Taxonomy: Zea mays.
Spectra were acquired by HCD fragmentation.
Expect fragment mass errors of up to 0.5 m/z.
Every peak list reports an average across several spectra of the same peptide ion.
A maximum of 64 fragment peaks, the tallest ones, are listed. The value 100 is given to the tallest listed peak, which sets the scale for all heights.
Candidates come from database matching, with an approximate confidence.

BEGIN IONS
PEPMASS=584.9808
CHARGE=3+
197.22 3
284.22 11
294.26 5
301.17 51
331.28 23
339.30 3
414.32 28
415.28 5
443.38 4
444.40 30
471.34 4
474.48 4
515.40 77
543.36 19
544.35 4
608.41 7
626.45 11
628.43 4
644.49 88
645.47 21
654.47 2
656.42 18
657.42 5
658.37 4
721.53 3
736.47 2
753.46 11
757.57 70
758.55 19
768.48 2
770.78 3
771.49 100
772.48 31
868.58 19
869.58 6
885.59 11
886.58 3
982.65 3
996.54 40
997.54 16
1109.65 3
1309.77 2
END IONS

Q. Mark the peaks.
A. y3 +VGR 331.28, y4 +L 444.40, y5 +A 515.40, y6 +E 644.49, y7 +L 757.57, y8 +Q 885.59, y8(2+) 443.38, y9 +P 982.65, b2 +YH 301.17, b3 +I 414.32, b4 +E 543.36, b5 +L 656.42, b6 +D 771.49, b8 +PQ 996.54, b9 +L 1109.65, b11 +EA 1309.77, y6-H2O 626.45, b2-NH3 284.22, b6-H2O 753.46, a5 628.43, b7 or y8-NH3 868.58, b3 iso1 415.28, b4 iso1 544.35, y6 iso1 645.47, b5 iso1 657.42, y7 iso1 758.55, b6 iso1 772.48, y8 iso1 886.58, b8 iso1 997.54

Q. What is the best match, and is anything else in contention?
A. YHIELDPQLEALVGR (prob. 0.99)

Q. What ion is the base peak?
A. The ion b6 gives the peak at m/z 771.49; it corresponds to the first 6 residues (YHIELD), charge 1+.

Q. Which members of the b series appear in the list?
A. b2, b3, b4, b5, b6, b8, b9 and b11.

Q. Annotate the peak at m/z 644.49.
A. m/z 644.49 is due to y6, that is, the last 6 residues (EALVGR), charge 1+.

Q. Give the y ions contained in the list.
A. y3, y4, y5, y6, y7, y8 and y9.